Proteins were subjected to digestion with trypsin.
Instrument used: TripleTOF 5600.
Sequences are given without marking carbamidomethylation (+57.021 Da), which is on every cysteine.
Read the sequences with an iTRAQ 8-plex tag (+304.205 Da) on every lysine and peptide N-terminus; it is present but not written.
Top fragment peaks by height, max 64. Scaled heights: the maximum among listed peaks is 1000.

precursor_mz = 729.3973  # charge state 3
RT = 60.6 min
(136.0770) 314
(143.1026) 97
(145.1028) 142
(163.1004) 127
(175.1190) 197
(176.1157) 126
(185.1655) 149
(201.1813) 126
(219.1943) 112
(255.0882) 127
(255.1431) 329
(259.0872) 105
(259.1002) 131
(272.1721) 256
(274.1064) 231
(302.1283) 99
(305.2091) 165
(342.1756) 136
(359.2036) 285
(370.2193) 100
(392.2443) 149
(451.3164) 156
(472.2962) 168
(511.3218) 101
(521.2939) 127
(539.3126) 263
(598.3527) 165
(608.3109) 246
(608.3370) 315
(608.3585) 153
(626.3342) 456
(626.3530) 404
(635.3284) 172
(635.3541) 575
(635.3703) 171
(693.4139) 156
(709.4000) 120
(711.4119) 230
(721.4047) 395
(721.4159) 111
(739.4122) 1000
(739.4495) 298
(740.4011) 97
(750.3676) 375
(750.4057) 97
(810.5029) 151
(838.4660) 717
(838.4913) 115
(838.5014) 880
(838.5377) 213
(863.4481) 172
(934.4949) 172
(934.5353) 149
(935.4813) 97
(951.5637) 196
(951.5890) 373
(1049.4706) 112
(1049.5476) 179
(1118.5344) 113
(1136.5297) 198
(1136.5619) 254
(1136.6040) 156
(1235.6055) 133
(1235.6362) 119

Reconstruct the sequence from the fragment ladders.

Precursor record: m/z 729.3973 | charge 3+ | neutral mass 2185.170 Da.

y ladder, read from the C-terminal end, beginning with water plus a proton (19.018):
y1 175.1190: +156.1012 = R
y2 272.1721: +97.0531 = P
y3 359.2036: +87.0315 = S
y4 472.2962: +113.0926 = L/I
y5 635.3541: +163.0579 = Y
y6 750.3676: +115.0135 = D
y7 863.4481: +113.0805 = L/I
y8 934.4949: +71.0468 = A
y10 1136.5619: +202.0670 = tentatively A + M, or D + S, order unknown
y11 1235.6362: +99.0743 = V
Final y -> MH+: 950.54 = residues left unassigned

Here is the b series, read from the N-terminus and starting from a proton (1.007):
b1 392.2443: +391.2370 = S with the terminal +304.21
b2 539.3126: +147.0683 = F
b3 626.3530: +87.0404 = S
b5 838.5014: +212.1484 = tentatively L/I + V, order unknown
b6 951.5890: +113.0876 = L/I

These steps get as far as SFS<212.1484>LV<202.0670>ALDYLSPR, leaving the gaps open. Mass does not tell L from I, so L stands for either.

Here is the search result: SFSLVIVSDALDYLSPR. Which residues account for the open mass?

212.1484: LV, 212.152 by calculation
202.0670: SD, 202.059 by calculation
The whole peptide comes to 2185.194 Da, against 2185.170 measured.

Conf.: very high, 99%
Fragment matches: 838.5014 b5, 635.3541 y5, 626.3530 b3, 750.3676 y6, 951.5890 b6, 255.1431 y2-NH3, 608.3370 b3-H2O, 136.0770 Imm-Y, 359.2036 y3, 539.3126 b2, 272.1721 y2, 1136.5619 y10, 175.1190 y1, 863.4481 y7, 934.4949 y8, 472.2962 y4, 598.3527 a3, 810.5029 a5, 392.2443 b1, 342.1756 y3-NH3, 521.2939 b2-H2O, 1235.6362 y11, 1118.5344 y10-H2O, 721.4159 b4-H2O, 511.3218 a2